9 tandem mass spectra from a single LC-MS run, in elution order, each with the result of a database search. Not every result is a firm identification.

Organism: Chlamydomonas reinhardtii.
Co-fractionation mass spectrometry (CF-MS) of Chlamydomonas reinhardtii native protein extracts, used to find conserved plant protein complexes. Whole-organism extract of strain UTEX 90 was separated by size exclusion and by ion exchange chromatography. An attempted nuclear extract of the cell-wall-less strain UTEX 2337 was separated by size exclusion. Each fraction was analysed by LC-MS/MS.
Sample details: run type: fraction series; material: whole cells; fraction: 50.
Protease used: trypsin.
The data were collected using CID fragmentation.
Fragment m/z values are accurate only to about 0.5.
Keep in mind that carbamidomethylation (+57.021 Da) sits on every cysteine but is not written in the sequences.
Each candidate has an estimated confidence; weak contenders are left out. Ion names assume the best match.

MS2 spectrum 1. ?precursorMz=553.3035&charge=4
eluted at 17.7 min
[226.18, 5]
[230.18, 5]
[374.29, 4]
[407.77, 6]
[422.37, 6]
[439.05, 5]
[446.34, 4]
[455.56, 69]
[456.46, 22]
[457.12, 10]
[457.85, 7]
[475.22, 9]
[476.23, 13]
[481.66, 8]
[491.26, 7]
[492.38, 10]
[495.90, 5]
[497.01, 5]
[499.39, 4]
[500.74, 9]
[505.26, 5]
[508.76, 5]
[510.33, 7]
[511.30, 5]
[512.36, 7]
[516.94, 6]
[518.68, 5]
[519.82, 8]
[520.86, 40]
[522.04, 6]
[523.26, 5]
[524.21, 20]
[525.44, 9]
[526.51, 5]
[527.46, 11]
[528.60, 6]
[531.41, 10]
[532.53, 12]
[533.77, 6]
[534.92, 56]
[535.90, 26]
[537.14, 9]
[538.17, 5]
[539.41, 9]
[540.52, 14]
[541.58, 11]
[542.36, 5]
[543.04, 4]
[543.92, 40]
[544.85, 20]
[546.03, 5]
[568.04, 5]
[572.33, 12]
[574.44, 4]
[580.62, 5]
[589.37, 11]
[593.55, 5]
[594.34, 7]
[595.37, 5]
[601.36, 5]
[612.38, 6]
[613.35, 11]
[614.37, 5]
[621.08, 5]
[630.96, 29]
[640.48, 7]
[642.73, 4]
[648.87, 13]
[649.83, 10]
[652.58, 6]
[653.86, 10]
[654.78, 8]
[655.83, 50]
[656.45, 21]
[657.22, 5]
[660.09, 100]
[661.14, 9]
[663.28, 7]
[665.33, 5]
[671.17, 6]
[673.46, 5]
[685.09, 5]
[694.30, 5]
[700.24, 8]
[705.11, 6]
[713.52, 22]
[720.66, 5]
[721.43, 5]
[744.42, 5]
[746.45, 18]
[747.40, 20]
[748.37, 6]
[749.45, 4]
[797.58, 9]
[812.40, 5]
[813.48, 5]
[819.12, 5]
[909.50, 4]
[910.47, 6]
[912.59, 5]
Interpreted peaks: y4 = 475.22 | y5 = 572.33 | y6 = 673.46 | y7 = 744.42 | y9 = 912.59 | y10(2+) = 492.38 | y19(3+) = 655.83 | b11(2+) = 613.35 | b12(2+) = 648.87 | b5-NH3 = 524.21
Best candidate: DKPEAVKAEEKAPAATPQVTK as its M+2 isotope
Chance of being right: 99%
Mods: none
Cleavages seen: 7 of 20
Protein's organism: Chlamydomonas reinhardtii
Order not shown by the fragments: D1-K2, P3-K11, P13-A14, Q18-K21

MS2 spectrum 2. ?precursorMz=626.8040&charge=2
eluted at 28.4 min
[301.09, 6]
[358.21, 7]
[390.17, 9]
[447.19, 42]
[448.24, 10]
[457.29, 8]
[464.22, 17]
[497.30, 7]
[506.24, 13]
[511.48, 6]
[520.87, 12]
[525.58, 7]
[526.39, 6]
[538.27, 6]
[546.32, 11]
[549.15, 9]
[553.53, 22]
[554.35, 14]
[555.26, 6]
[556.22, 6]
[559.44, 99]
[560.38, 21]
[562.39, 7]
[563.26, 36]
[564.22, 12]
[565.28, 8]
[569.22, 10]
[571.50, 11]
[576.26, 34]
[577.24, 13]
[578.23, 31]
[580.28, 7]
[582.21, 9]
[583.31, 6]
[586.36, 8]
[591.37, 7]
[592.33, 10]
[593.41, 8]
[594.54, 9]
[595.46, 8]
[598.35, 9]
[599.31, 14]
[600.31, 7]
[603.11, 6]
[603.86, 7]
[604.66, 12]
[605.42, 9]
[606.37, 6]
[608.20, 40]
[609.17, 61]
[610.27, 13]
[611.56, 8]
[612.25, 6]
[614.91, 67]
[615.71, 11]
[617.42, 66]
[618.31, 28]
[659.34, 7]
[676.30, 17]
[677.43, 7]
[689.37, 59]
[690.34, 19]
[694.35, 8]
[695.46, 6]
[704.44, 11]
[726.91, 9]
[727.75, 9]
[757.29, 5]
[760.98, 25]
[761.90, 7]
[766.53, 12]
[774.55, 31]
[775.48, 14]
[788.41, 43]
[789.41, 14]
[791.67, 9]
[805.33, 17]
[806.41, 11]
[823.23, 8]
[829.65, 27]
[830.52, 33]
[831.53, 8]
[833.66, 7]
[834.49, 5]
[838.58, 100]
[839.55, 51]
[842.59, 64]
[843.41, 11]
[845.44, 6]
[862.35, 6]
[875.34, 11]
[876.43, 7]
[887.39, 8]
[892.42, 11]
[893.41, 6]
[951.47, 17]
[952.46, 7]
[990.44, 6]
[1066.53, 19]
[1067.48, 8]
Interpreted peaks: y4 = 390.17 | y5 = 447.19 | y6 = 576.26 | y7 = 689.37 | y8 = 788.41 | y9 = 951.47 | y10 = 1066.53 | y11(2+) = 569.22 | b3 = 301.09 | b4 = 464.22 | b5 = 563.26 | b6 = 676.30 | b7 = 805.33 | b8 = 862.35 | b10 = 990.44 | b6-NH3 = 659.34 | b8-NH3 = 845.44 | parent-H2O(2+) = 617.42 | y5+i = 448.24 | b5+i = 564.22 | y6+i = 577.24 | b6+i = 677.43 | y7+i = 690.34 | y8+i = 789.41 | b7+i = 806.41 | y9+i = 952.46 | y10+i = 1067.48
Best candidate: NADYVLEGGASR as its M+1 isotope
Chance of being right: 99%
Mods: none
Cleavages seen: 9 of 11
Protein's organism: Chlamydomonas reinhardtii
Order not shown by the fragments: G9-A10, S11-R12

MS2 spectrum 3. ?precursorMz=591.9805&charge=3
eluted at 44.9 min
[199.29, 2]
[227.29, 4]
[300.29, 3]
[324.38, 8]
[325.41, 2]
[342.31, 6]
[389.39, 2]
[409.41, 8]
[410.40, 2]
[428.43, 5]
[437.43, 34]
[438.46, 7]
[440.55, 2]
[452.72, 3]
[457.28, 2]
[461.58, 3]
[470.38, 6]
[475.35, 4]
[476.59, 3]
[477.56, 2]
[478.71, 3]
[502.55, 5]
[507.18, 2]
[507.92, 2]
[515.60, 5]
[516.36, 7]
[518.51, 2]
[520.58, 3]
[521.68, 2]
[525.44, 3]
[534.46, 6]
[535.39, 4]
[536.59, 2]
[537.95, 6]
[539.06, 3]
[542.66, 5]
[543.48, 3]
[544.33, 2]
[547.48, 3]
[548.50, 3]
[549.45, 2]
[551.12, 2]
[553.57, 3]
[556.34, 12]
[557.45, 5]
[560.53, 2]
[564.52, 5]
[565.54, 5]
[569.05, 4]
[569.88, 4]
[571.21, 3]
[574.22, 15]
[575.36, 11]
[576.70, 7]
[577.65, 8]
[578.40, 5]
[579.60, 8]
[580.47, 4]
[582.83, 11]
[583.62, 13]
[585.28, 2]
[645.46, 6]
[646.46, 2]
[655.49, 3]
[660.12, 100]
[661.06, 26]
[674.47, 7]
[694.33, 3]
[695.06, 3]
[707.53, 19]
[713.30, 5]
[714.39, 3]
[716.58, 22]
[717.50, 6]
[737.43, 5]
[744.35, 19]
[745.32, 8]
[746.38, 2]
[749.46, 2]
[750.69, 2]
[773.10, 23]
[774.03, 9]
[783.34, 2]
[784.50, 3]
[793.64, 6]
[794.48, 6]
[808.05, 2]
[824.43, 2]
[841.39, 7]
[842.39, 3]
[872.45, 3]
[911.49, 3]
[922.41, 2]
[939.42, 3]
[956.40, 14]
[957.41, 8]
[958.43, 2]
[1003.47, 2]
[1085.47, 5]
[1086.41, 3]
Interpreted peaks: y7 = 744.35 | y8 = 872.45 | y9 = 1003.47 | y12(2+) = 660.12 | y13(2+) = 716.58 | y14(2+) = 773.10 | b3 = 342.31 | y13-H2O(2+) = 707.53 | a5 = 574.22 | y11-H2O(2+) or y11-NH3(2+) = 577.65 | y7+i = 745.32
Best candidate: EVLLFPAMKPEEQGGK as its M+1 isotope
Chance of being right: 98%
Mods: none
Cleavages seen: 6 of 15
Protein's organism: Chlamydomonas reinhardtii
Order not shown by the fragments: E1-V2, F5-A7, P10-K16

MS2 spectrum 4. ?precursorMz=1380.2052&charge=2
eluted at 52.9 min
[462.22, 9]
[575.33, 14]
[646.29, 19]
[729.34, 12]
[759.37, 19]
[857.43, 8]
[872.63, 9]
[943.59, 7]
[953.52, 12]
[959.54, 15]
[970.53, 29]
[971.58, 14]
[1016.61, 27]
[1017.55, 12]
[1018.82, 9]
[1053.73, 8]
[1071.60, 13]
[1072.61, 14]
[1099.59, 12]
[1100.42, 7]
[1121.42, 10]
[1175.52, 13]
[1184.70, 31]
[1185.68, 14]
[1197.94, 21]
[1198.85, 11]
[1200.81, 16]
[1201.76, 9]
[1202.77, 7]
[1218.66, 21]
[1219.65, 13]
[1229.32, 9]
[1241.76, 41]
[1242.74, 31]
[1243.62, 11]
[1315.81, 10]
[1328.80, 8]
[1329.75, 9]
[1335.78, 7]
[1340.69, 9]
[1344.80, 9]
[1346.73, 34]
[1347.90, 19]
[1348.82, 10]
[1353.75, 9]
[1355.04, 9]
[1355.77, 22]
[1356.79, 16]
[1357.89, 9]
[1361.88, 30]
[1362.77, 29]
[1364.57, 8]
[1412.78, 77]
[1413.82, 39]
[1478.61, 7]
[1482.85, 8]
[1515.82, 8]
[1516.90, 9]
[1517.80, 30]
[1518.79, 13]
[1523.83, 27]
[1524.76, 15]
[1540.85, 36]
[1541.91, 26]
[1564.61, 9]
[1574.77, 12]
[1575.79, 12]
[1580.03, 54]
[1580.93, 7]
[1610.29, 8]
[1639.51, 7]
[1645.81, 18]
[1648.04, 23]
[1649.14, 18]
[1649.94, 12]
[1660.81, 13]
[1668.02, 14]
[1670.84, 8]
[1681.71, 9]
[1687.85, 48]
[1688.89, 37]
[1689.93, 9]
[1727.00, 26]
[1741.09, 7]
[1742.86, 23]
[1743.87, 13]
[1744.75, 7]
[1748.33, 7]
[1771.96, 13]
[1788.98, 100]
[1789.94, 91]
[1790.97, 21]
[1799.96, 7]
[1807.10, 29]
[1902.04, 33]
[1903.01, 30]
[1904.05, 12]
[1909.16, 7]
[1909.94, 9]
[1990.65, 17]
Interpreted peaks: y4 = 462.22 | y5 = 575.33 | y6 = 646.29 | y8 = 872.63 | y9 = 959.54 | y10 = 1016.61 | y12 = 1184.70 | y13 = 1241.76 | y14 = 1355.77 | y15 = 1412.78 | y16 = 1540.85 | y17 = 1687.85 | y18 = 1788.98 | y19 = 1902.04 | y25(2+) = 1315.81 | b6 = 729.34 | b7 = 857.43 | b8 = 970.53 | b9 = 1071.60 | b10 = 1218.66 | b11 = 1346.73 | b13 = 1517.80 | b14 = 1574.77 | b16 = 1742.86 | b17 = 1799.96 | y16-NH3 = 1523.83 | y17-NH3 = 1670.84 | y18-NH3 = 1771.96 | b8-NH3 = 953.52 | b9-H2O = 1053.73 | b11-H2O = 1328.80 | b11-NH3 = 1329.75 | y7 or b13(2+) = 759.37 | b8+i = 971.58 | y10+i = 1017.55 | y12+i = 1185.68 | b10+i = 1219.65 | y13+i = 1242.74 | b11+i = 1347.90 | y14+i = 1356.79 | y15+i = 1413.82 | b13+i = 1518.79 | y16-NH3+i = 1524.76 | y16+i = 1541.91 | b14+i = 1575.79 | y17+i = 1688.89 | b16+i = 1743.87 | y18+i = 1789.94 | y19+i = 1903.01
Best candidate: KEDEQVQITFQGNGPAGSILAIADTR as its M+1 isotope
Chance of being right: 98%
Mods: none
Cleavages seen: 16 of 25
Order not shown by the fragments: E2-V6, P15-A16, A23-R26

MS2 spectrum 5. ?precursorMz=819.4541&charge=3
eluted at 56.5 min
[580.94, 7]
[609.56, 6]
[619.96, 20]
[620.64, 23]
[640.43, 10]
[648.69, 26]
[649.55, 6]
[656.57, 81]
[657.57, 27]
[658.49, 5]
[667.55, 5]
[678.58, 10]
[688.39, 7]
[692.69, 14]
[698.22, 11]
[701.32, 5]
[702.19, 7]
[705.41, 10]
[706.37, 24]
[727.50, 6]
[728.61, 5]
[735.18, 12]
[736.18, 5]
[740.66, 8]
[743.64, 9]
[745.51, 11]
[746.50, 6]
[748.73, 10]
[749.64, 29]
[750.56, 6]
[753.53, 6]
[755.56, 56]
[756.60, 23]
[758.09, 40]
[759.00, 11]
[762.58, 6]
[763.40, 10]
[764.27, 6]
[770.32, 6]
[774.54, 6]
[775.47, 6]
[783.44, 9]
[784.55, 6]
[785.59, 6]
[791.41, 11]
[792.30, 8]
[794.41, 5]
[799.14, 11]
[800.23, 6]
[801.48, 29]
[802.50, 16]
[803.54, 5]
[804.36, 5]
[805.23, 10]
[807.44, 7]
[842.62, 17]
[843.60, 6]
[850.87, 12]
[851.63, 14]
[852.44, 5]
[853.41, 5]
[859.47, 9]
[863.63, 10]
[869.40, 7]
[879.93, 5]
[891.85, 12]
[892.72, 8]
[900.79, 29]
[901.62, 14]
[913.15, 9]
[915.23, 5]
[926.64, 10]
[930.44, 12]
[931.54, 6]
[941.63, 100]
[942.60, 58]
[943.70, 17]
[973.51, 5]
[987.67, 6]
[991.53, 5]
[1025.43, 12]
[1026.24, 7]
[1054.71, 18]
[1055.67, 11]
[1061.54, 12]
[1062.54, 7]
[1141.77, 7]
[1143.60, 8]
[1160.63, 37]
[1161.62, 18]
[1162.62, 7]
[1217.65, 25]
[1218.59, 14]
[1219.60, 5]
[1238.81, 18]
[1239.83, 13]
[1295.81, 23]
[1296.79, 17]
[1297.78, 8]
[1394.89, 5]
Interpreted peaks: y6 = 656.57 | y7 = 755.56 | y8 = 941.63 | y9 = 1054.71 | y10 = 1141.77 | y11 = 1238.81 | y11(2+) = 619.96 | y12 = 1295.81 | y12(2+) = 648.69 | y13 = 1394.89 | y13(2+) = 698.22 | y14(2+) = 763.40 | y15(2+) = 799.14 | y19(2+) = 1025.43 | b6 = 745.51 | b7 = 859.47 | b8 = 930.44 | b9 = 1061.54 | b10 = 1160.63 | b11 = 1217.65 | b14(2+) = 758.09 | b16(2+) = 900.79 | b6-H2O = 727.50 | b10-NH3 = 1143.60 | y6+i = 657.57 | b6+i = 746.50 | y7+i = 756.60 | b8+i = 931.54 | y8+i = 942.60 | y9+i = 1055.67 | b9+i = 1062.54 | b10+i = 1161.62 | b11+i = 1218.59 | y11+i = 1239.83 | y12+i = 1296.79
Best candidate: YKDPQLNAMVGPSLWVPLSIVK as its M+1 isotope
Chance of being right: 99%
Mods: none
Cleavages seen: 12 of 21
Protein's organism: Chlamydomonas reinhardtii
Order not shown by the fragments: Y1-D3, P4-L6, P17-K22

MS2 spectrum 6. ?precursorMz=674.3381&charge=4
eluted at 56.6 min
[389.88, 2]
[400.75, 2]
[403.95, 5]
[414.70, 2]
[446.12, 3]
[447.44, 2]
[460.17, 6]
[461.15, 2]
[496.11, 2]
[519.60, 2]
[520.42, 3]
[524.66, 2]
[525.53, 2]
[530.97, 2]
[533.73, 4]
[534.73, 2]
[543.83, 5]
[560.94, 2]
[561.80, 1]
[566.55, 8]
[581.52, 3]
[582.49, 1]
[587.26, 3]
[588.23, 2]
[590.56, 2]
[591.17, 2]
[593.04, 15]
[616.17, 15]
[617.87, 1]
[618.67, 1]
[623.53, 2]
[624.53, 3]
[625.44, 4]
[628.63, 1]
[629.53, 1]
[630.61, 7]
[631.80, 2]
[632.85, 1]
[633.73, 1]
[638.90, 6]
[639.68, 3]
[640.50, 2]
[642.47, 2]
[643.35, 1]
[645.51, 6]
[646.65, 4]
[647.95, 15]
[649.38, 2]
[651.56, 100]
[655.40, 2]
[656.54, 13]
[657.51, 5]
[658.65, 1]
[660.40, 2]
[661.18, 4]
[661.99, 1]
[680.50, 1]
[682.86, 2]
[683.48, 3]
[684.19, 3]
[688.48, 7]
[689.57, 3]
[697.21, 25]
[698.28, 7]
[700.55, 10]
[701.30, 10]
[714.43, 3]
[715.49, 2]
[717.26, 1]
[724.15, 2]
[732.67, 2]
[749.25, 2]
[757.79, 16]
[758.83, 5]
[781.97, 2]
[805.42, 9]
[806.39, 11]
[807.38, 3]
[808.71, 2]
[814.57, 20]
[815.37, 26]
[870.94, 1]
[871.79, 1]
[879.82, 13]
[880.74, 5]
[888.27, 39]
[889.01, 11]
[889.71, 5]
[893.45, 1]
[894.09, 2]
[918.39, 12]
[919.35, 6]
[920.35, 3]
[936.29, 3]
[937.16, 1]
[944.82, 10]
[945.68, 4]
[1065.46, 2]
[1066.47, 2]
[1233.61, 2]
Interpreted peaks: y5 = 525.53 | y15(2+) = 700.55 | y16(2+) = 757.79 | y18(2+) = 888.27 | y19(2+) = 944.82 | b6 = 645.51 | b7 = 805.42 | b8 = 918.39 | b9 = 1065.46 | b12(2+) = 697.21 | y17(2+) or y24(3+) = 814.57 | b8+i = 919.35 | b9+i = 1066.47
Best candidate: DHGMGFCIFNNVAVAAAHALAAHGLK as its M+2 isotope
Chance of being right: 60%

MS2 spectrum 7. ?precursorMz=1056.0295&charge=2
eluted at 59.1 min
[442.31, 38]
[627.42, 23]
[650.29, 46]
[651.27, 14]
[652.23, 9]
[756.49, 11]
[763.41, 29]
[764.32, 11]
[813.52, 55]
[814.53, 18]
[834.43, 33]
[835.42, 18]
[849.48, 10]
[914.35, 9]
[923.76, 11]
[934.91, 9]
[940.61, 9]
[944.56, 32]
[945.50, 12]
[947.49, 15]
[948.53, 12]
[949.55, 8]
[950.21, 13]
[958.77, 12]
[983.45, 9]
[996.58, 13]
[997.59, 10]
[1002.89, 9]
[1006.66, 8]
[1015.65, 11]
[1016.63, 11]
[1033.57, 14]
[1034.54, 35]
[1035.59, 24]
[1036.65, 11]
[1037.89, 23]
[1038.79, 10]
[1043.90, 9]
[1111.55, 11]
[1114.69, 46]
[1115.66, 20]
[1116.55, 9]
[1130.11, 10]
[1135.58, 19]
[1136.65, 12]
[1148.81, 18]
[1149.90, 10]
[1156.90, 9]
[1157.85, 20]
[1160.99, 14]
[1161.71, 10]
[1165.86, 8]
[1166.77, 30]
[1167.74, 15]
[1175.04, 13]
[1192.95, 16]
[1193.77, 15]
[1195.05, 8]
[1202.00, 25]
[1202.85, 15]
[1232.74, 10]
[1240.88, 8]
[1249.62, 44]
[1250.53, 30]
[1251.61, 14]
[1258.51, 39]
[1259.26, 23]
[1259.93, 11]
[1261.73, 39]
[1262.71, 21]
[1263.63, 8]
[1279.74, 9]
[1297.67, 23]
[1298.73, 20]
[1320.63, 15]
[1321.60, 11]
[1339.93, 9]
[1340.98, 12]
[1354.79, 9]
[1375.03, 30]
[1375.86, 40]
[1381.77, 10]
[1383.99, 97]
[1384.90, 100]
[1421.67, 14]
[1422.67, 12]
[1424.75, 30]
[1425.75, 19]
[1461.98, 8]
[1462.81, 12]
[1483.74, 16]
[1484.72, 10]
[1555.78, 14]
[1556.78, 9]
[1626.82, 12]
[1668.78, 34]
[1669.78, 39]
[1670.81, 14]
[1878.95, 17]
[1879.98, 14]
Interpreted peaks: y4 = 442.31 | y6 = 627.42 | y7 = 756.49 | y8 = 813.52 | y9 = 944.56 | y11 = 1114.69 | y12 = 1261.73 | y13 = 1424.75 | y14 = 1555.78 | y15 = 1626.82 | b8 = 849.48 | b9 = 996.58 | b11 = 1166.77 | b12 = 1297.67 | b13 = 1354.79 | b14 = 1483.74 | b16 = 1668.78 | b18 = 1878.95 | b12-H2O = 1279.74 | y8+i = 814.53 | y9+i = 945.50 | b9+i = 997.59 | y11+i = 1115.66 | b11+i = 1167.74 | y12+i = 1262.71 | b12+i = 1298.73 | y13+i = 1425.75 | b14+i = 1484.72 | y14+i = 1556.78 | b16+i = 1669.78 | b18+i = 1879.98
Best candidate: ELIGAAMYFGLMGEGQPIGR as its M+1 isotope
Chance of being right: 99%
Mods: none
Cleavages seen: 11 of 19
Protein's organism: Chlamydomonas reinhardtii
Order not shown by the fragments: E1-A5, G10-L11, G15-Q16, P17-I18, G19-R20

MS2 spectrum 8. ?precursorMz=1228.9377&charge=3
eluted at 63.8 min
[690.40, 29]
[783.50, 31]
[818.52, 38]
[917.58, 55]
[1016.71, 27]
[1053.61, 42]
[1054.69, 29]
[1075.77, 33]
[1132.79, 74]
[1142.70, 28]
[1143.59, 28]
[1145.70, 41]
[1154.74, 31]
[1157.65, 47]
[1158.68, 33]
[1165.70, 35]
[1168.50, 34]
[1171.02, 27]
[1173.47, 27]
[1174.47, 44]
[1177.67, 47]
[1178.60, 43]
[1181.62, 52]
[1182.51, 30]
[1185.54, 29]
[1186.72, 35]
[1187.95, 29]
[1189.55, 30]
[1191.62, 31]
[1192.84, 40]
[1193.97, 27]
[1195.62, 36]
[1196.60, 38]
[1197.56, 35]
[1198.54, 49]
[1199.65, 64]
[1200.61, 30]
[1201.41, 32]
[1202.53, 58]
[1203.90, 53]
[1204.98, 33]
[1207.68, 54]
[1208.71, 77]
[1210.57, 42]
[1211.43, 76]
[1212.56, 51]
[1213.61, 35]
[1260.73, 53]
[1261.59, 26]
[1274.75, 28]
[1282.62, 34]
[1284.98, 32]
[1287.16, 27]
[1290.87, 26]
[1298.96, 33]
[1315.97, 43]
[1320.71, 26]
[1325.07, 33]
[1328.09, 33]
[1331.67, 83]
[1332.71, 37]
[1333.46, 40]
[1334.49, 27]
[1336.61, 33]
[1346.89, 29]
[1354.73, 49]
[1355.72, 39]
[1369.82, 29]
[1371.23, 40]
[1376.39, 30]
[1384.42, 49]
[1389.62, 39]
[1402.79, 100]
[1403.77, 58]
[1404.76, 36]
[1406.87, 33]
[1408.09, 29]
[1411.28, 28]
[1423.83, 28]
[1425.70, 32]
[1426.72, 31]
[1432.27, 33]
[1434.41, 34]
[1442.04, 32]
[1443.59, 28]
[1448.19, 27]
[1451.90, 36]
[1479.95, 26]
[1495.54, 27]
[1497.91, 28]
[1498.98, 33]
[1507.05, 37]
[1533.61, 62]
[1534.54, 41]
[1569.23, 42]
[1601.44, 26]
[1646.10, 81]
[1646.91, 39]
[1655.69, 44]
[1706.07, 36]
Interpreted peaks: y8 = 690.40 | y9 = 818.52 | y10 = 917.58 | y11 = 1016.71 | y12 = 1145.70 | y13 = 1260.73 | y14 = 1331.67 | y15 = 1402.79 | y25(2+) = 1165.70 | b8 = 783.50 | b11 = 1053.61 | b12 = 1154.74 | b14 = 1354.73 | b15 = 1425.70 | b29(2+) = 1384.42 | b32(2+) = 1533.61 | b31(2+) or y16-H2O = 1497.91 | b11+i = 1054.69 | y13+i = 1261.59 | y14+i = 1332.71 | b14+i = 1355.72 | y15+i = 1403.77 | b15+i = 1426.72
Best candidate: GEQAVQAVQAATAEADDAAQAATLAADEVVQAATATAGK as its M+1 isotope
Chance of being right: 80%
Alternative assignments: GEQAVQAVQAATAEADDAAQ[Deamidated]AATLAADEVVQAATATAGK 5%
Protein's organism: Chlamydomonas reinhardtii

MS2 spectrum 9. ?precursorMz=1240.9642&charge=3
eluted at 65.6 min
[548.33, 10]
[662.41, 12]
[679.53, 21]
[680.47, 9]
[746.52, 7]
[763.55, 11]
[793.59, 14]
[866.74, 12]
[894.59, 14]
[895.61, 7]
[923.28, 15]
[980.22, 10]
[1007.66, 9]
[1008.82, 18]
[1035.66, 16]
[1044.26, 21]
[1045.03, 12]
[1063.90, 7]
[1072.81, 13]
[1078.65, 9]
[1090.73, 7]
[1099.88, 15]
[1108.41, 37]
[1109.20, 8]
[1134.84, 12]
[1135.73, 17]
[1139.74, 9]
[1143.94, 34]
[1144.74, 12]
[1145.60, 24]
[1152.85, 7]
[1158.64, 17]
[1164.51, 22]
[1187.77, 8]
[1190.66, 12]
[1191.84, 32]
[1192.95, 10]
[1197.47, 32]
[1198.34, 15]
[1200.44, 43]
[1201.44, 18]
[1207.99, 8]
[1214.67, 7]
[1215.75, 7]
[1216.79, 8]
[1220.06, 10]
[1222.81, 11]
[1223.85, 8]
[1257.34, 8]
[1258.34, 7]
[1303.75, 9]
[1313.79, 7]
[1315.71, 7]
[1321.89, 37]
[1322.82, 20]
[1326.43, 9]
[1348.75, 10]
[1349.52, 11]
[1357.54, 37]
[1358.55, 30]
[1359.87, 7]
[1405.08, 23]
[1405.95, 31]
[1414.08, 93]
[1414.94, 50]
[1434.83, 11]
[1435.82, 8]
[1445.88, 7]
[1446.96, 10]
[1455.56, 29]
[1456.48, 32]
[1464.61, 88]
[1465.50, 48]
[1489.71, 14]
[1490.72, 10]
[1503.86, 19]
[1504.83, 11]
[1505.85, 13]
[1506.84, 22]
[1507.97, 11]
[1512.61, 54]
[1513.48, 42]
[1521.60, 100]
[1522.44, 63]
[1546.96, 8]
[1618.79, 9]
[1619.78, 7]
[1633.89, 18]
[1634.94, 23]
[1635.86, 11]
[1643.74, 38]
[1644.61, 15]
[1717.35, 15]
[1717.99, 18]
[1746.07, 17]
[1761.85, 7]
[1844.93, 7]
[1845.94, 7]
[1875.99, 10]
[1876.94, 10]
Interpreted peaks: y6 = 679.53 | y7 = 793.59 | y8 = 894.59 | y9 = 1007.66 | y10 = 1078.65 | y12 = 1321.89 | y13 = 1434.83 | y14 = 1505.85 | y16 = 1633.89 | y18 = 1761.85 | y28(2+) = 1445.88 | y30(2+) = 1546.96 | b11 = 1145.60 | b14 = 1489.71 | b15 = 1618.79 | b16(2+) = 866.74 | b17 = 1844.93 | b17(2+) = 923.28 | b22(2+) = 1108.41 | b23(2+) = 1143.94 | b24(2+) = 1200.44 | b27(2+) = 1357.54 | b28(2+) = 1414.08 | b29(2+) = 1464.61 | b30(2+) = 1521.60 | b32(2+) = 1643.74 | b33(2+) = 1717.35 | b34(2+) = 1746.07 | y11-NH3 = 1190.66 | y12-H2O = 1303.75 | b20-H2O(2+) = 1035.66 | b24-H2O(2+) = 1191.84 | b27-H2O(2+) = 1348.75 | b32-H2O(2+) = 1634.94 | a12 = 1216.79 | y6+i = 680.47 | y8+i = 895.61 | y12+i = 1322.82 | y13+i = 1435.82 | b14+i = 1490.72 | b15+i = 1619.78 | b17+i = 1845.94
Best candidate: TDEALVMAADKVNMELLN[Deamidated]GAGAALNEAITNPFFGVL
Chance of being right: 60%
Alternative assignments: TDEALVMAADKVN[Deamidated]MELLNGAGAALNEAITNPFFGVL 30%
Protein's organism: Chlamydomonas reinhardtii